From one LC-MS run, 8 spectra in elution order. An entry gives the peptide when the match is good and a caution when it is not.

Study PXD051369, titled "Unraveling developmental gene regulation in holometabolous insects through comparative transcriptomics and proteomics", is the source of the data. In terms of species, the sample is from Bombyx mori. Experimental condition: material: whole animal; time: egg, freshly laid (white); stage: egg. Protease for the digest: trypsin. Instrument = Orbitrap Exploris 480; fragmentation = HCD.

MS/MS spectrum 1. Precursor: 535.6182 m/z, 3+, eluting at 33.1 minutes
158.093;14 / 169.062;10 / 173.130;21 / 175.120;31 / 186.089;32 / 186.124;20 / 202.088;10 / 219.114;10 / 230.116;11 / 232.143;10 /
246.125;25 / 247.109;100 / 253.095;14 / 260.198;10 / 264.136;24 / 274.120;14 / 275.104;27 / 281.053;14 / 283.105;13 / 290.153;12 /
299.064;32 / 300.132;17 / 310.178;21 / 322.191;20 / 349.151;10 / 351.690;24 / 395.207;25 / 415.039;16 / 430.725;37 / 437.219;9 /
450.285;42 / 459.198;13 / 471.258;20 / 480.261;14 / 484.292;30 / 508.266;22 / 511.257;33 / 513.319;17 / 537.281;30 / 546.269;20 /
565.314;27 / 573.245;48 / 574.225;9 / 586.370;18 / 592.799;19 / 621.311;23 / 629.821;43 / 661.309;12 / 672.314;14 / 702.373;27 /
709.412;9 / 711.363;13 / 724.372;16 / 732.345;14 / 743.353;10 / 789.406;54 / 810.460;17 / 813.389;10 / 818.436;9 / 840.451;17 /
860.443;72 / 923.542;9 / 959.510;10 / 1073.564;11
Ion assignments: nothing assigned
Best match: unknown

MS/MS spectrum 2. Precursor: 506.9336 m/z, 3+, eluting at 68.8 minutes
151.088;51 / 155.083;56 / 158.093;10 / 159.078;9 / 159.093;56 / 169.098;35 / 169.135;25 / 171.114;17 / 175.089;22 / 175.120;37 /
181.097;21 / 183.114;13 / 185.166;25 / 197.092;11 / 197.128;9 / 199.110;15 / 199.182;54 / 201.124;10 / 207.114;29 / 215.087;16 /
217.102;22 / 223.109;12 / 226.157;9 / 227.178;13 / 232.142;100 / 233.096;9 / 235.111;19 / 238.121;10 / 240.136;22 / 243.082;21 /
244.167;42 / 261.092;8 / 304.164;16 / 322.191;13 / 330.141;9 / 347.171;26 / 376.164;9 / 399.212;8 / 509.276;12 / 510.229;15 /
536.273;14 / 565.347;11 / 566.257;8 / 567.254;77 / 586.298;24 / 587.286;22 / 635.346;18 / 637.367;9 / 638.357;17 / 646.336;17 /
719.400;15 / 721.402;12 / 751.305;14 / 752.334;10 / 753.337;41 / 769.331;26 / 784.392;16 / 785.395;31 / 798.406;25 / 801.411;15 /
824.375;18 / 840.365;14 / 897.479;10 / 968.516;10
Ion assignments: 175.120 [y1], 399.212 [y3], 536.273 [y4], 635.346 [y5], 798.406 [y6], 897.479 [y7], 968.516 [y8], 235.111 [b2], 158.093 [y1-NH3], 217.102 [b2-H2O], 207.114 [a2]
Best match: YAFPAAVYVHSHR selected as M+1
Match probability: 0.90

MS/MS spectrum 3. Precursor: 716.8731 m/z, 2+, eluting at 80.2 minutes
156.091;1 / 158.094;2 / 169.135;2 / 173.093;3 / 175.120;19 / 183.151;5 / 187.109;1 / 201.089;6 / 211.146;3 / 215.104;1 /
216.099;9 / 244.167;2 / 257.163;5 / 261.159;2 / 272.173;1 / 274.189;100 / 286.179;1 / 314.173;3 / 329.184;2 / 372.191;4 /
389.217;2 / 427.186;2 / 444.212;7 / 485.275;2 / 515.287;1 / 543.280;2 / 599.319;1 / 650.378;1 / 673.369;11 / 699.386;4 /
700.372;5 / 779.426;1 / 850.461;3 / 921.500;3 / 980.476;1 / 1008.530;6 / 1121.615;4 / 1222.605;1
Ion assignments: 261.159 [y3], 980.476 [y9], 1222.605 [y11], 211.146 [b2], 187.109 [y2-NH3], 183.151 [a2]
Best match: PILEYQLAEDGGK
Match probability: 0.30
Other possibilities: anything else, probability 0.70

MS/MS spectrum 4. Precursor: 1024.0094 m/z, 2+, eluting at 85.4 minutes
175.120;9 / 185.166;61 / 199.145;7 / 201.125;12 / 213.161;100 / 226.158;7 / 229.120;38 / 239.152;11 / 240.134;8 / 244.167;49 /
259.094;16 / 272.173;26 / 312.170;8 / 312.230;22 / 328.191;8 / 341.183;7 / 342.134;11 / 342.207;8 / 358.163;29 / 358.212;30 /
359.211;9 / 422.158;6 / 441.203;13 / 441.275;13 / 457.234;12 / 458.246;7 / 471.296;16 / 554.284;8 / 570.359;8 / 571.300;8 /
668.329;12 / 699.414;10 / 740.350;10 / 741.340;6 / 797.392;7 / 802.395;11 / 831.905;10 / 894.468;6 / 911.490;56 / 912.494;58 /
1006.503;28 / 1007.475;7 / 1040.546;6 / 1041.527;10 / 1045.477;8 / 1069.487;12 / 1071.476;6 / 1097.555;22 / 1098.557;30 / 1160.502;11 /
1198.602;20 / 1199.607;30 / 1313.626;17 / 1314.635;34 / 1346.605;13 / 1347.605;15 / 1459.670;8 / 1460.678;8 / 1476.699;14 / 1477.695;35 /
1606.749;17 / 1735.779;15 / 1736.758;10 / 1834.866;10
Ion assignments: 244.167 [y2], 358.212 [y3], 471.296 [y4], 570.359 [y5], 699.414 [y6], 911.490 [y8], 1097.555 [y10], 1198.602 [y11], 1313.626 [y12], 1476.699 [y13], 213.161 [b2], 312.230 [b3], 441.275 [b4], 1347.605 [b12], 226.158 [y2-H2O], 341.183 [y3-NH3], 894.468 [y8-NH3], 1459.670 [y13-NH3], 185.166 [a2], 199.145 [internal VV], 201.125 [internal VE-CO], 229.120 [internal VE], 259.094 [internal EE], 328.191 [internal VVE], 342.134 [internal EPD], 342.207 [internal EVL], 358.163 [internal VEE], 422.158 [internal EEY], 441.203 [internal PDEV], 457.234 [internal VVEE], 554.284 [internal PDEVL], 668.329 [internal PDEVLN], 912.494 [y8 iso1], 1098.557 [y10 iso1], 1199.607 [y11 iso1], 1314.635 [y12 iso1], 1460.678 [y13-NH3 iso1], 1477.695 [y13 iso1]
Best match: IVVEEYDTGEPDEVLNPK selected as M+1
Match probability: 0.99

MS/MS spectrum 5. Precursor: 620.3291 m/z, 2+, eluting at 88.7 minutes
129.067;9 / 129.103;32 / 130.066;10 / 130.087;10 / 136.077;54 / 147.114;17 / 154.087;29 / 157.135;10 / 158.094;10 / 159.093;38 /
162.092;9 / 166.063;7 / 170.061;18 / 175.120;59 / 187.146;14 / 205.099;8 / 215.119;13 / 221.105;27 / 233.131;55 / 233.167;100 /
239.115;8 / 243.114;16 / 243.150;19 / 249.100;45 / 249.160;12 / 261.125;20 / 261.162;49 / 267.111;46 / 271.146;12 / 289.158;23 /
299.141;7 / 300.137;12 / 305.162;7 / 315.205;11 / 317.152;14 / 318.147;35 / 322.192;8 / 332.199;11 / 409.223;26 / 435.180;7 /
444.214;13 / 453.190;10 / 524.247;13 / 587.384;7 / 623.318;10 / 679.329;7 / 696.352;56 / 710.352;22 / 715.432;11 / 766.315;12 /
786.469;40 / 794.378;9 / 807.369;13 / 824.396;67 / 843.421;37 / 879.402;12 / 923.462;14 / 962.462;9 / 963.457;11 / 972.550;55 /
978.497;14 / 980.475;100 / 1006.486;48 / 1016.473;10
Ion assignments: 175.120 [y1], 715.432 [y5], 786.469 [y6], 972.550 [y7], 267.111 [b2], 453.190 [b3], 158.094 [y1-NH3], 249.100 [b2-H2O], 435.180 [b3-H2O], 239.115 [a2], 159.093 [W immonium]
Best match: EHWAQWLIR selected as M+1
Match probability: 0.98

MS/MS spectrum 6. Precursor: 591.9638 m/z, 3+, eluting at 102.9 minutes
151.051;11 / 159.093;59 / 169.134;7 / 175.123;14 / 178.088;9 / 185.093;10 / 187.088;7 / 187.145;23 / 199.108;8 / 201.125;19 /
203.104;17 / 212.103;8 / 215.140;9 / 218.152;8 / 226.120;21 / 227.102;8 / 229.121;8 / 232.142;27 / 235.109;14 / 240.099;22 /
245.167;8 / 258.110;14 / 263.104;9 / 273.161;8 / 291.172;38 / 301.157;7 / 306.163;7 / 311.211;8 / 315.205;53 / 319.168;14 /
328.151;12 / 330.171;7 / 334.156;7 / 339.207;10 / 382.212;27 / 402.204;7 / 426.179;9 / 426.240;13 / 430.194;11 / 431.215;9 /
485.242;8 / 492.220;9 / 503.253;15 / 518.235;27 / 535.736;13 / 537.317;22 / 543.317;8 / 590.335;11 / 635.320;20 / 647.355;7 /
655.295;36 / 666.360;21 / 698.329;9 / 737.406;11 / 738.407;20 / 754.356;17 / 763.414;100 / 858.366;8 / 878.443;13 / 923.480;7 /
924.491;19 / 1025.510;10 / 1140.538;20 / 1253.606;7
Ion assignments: 537.317 [y4], 666.360 [y5], 763.414 [y6], 382.212 [y6 2+], 878.443 [y7], 1025.510 [y8], 1140.538 [y9], 319.168 [b2], 431.215 [y7-NH3 2+], 301.157 [b2-H2O], 402.204 [b3-H2O], 503.253 [b4-H2O], 291.172 [a2]
Best match: [+42.0106]-LYTTIDFDPEAYRK
Match probability: 0.85
Other possibilities: anything else, probability 0.15

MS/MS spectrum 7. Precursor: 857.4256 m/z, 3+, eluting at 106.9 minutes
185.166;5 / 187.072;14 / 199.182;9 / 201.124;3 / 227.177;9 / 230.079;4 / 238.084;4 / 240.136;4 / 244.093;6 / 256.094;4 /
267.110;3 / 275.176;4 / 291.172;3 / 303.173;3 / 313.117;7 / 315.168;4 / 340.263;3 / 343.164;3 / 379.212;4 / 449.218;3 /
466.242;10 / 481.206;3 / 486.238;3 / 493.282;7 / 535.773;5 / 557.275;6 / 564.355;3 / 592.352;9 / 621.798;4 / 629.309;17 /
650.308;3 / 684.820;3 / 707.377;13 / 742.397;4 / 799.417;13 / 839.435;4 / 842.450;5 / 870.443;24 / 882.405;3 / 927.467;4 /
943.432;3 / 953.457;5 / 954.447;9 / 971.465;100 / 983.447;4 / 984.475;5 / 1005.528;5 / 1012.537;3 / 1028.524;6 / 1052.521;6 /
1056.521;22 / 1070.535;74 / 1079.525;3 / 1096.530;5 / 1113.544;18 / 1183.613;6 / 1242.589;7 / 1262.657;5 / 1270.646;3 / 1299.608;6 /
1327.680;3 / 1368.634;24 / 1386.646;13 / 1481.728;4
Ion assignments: 379.212 [y3], 466.242 [y4], 629.309 [y5], 742.397 [y6], 799.417 [y7], 971.465 [y9], 486.238 [y9 2+], 1070.535 [y10], 535.773 [y10 2+], 1183.613 [y11], 1270.646 [y12], 1327.680 [y13], 227.177 [b2], 493.282 [b4], 592.352 [b5], 707.377 [b6], 870.443 [b7], 1056.521 [b8], 1113.544 [b9], 557.275 [b9 2+], 1242.589 [b10], 621.798 [b10 2+], 1299.608 [b11], 650.308 [b11 2+], 1386.646 [b12], 1052.521 [b19 2+], 449.218 [y4-NH3], 953.457 [y9-H2O], 954.447 [y9-NH3], 1368.634 [b12-H2O], 684.820 [b12-H2O 2+], 1481.728 [b13-H2O], 199.182 [a2], 564.355 [a5], 842.450 [a7], 1028.524 [a8], 187.072 [internal GE], 201.124 [internal SI], 230.079 [internal N[+0.9840]GG], 244.093 [internal GEG], 267.110 [internal EH], 343.164 [internal N[+0.9840]GGL], 481.206 [internal EHVD]
Best match: LIEHVDYWGEGSIVN[+0.9840]GGLYSGFR selected as M+1
Match probability: 0.90

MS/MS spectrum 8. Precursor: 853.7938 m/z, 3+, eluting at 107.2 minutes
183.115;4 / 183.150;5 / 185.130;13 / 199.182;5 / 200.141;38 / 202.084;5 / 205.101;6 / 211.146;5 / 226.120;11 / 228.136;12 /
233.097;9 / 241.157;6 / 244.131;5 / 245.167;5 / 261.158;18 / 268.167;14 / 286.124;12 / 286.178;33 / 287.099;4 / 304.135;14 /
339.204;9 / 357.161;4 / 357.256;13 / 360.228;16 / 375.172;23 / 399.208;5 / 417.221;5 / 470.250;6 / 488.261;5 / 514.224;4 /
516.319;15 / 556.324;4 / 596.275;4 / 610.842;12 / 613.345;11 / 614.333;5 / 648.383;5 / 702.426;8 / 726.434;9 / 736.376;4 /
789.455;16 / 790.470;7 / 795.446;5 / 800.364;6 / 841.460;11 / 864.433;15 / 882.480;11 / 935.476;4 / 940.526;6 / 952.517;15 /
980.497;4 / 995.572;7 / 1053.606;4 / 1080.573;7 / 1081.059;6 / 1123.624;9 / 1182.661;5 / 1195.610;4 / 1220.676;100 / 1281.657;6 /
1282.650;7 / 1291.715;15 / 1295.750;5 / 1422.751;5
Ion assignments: 556.324 [y5], 613.345 [y6], 726.434 [y7], 841.460 [y8], 940.526 [y9], 1053.606 [y10], 1182.661 [y11], 1295.750 [y12], 648.383 [y12 2+], 1080.573 [y20 2+], 286.178 [b3], 268.167 [b3-H2O]
Best match: TALLGYSDDQAKLELVDIGGPINR selected as M+1
Match probability: 0.90